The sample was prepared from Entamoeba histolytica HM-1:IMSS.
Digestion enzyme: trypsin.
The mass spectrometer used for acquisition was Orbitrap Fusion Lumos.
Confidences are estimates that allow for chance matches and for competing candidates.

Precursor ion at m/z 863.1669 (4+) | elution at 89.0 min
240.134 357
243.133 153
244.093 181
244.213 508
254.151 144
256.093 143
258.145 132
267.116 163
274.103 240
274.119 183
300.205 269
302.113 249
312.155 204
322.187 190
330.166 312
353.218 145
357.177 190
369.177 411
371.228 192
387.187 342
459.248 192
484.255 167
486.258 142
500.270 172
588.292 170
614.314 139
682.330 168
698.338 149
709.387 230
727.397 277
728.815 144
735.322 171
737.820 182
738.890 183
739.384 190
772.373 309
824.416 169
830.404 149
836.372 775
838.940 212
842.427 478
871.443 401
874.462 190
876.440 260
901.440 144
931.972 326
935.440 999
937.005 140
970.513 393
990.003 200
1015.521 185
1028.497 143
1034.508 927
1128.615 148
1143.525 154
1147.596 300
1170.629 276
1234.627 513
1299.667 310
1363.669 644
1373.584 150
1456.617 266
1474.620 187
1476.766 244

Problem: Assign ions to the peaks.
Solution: {"322.187": "y2 +FR", "459.248": "y3 +H", "588.292": "y4 +E", "735.322": "y5 +M(ox)", "836.372": "y6 +T", "935.440": "y7 +V", "1034.508": "y8 +V", "1147.596": "y9 +L", "1234.627": "y10 +S", "1363.669": "y11 +E", "682.330": "y11++", "1476.766": "y12 +I", "738.890": "y12++", "838.940": "y14++ +SL", "874.462": "y15++ +A", "931.972": "y16++ +D", "258.145": "b2 +EK", "371.228": "b3 +I", "486.258": "b4 +D", "614.314": "b5 +Q", "727.397": "b6 +I", "842.427": "b7 +D", "1028.497": "b8 +W", "1143.525": "b9 +D", "1373.584": "b11 +DD", "1474.620": "b12 +T", "737.820": "b12++", "772.373": "y6-CH4SO", "871.443": "y7-CH4SO", "970.513": "y8-CH4SO", "1170.629": "y10-CH4SO", "1299.667": "y11-CH4SO", "240.134": "b2-H2O", "353.218": "b3-H2O", "709.387": "b6-H2O", "824.416": "b7-H2O", "1456.617": "b12-H2O", "728.815": "b12-H2O++", "243.133": "internal IE", "244.093": "internal DQ", "256.093": "internal DAS-H2O", "274.103": "internal DAS", "274.119": "internal DW-CO", "302.113": "internal DW", "312.155": "internal DTI-H2O", "330.166": "internal DTI", "357.177": "internal IDQ", "387.187": "internal IDAS"}

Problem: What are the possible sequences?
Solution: EKIDQIDWDDDTIDASLIESLVVTM(ox)EHFR - firm, 99%